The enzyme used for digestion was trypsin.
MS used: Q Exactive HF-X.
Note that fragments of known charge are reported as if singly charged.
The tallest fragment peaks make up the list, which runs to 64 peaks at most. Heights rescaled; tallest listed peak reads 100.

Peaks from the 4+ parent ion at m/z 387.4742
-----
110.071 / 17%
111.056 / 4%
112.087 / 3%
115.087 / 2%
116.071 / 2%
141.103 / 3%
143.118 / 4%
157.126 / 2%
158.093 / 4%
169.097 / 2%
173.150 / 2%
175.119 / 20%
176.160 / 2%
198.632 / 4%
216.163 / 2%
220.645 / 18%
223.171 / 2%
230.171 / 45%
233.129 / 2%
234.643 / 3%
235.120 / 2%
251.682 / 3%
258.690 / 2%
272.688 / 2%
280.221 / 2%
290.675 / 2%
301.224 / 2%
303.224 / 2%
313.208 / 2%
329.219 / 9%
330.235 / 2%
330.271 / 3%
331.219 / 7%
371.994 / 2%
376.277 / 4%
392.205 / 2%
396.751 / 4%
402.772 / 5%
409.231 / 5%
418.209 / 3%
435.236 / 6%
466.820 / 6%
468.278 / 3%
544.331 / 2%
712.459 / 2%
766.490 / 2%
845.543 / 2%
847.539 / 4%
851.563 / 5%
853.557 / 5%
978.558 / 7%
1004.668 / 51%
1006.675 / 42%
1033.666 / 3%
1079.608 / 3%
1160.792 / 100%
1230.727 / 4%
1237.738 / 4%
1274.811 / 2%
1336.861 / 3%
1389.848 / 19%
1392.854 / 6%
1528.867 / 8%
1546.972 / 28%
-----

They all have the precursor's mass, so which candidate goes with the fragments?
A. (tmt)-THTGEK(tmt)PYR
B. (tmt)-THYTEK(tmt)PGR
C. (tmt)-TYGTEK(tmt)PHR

Best fit: A
How many b and y ions match? 8 for A, 5 for B and 4 for C.

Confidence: very high
Matched peaks: 175.119: y1, 435.236: y3, 396.751: y4++, 978.558: y6, 1079.608: y7, 331.219: b1, 468.278: b2, 234.643: b2++, 158.093: y1-NH3, 418.209: y3-NH3, 303.224: a1, 110.071: H immonium, 112.087: R-NH3 immonium, 230.171: whole tag